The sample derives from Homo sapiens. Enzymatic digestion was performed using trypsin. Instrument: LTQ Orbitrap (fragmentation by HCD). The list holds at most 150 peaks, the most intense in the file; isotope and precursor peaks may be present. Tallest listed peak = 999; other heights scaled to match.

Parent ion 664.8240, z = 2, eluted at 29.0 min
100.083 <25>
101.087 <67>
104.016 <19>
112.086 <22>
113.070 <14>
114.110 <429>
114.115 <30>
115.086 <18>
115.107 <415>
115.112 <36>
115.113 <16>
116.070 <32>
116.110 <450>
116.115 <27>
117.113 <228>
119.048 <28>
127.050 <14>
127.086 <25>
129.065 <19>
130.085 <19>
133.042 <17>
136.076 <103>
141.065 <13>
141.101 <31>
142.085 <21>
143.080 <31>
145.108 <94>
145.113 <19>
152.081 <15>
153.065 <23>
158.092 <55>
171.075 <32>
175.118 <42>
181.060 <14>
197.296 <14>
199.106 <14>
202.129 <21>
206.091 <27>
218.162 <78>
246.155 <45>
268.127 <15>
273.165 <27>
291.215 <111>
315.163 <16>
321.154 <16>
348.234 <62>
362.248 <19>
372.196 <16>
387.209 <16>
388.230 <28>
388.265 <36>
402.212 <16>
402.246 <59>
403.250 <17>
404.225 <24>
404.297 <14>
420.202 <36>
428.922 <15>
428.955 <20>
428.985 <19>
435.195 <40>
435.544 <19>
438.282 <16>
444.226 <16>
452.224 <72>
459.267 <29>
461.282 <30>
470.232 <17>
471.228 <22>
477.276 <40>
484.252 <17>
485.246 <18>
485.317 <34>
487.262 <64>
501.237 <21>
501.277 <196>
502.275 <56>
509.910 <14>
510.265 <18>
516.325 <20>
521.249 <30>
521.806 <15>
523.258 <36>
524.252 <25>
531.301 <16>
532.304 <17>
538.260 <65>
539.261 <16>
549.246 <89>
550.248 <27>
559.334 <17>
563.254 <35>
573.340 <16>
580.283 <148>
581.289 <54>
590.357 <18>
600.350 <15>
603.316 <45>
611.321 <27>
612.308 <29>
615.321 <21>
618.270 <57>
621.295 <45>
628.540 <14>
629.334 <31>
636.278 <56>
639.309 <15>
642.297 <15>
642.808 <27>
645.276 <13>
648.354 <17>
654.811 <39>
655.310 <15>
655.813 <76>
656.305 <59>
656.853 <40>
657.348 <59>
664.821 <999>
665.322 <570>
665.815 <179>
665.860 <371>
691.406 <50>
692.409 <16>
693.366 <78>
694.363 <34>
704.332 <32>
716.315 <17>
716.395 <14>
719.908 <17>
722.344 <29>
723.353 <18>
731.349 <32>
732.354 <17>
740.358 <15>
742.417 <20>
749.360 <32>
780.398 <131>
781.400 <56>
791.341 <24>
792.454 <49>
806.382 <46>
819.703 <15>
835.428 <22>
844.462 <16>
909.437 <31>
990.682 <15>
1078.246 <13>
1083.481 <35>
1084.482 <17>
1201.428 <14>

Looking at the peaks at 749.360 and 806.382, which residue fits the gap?
For a gap of 57.022, the match is glycine (G), with residue mass 57.021.

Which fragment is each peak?
immonium R-NH3 112.086
reporter ion 114.110
reporter ion 114.115
reporter ion 115.107
reporter ion 115.112
reporter ion 115.113
reporter ion 116.110
reporter ion 116.115
reporter ion 117.113
immonium Y 136.076
whole tag 145.108
y1-NH3 158.092
y1 175.118
a1 218.162
b1 246.155
y2-NH3 321.154
b2 420.202
y4-NH3 435.195
y4 452.224
a3 521.249
y5 523.258
b3 549.246
b3 M+1 550.248
y6-NH3 563.254
y6 580.283
y6 M+1 581.289
b4-H2O 618.270
b4 636.278
prec-H2O++ 655.813
prec-NH3++ 656.305
prec++ 664.821
prec++ M+1 665.322
y7 693.366
y7 M+1 694.363
b5-H2O 731.349
b5-H2O M+1 732.354
b5 749.360
y8 780.398
y8 M+1 781.400
b6 806.382
y9 909.437
y10 1083.481
y10 M+1 1084.482

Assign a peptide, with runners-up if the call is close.
[iTRAQ4plex]-TC[Propionamide]ESLGAGGYR
P(correct): 0.90

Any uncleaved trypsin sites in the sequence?
There are none.

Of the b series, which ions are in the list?
b1, b2, b3, b4, b5 and b6.

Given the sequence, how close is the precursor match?
The calculated m/z comes out at 664.8229, for an error of +1.7 ppm.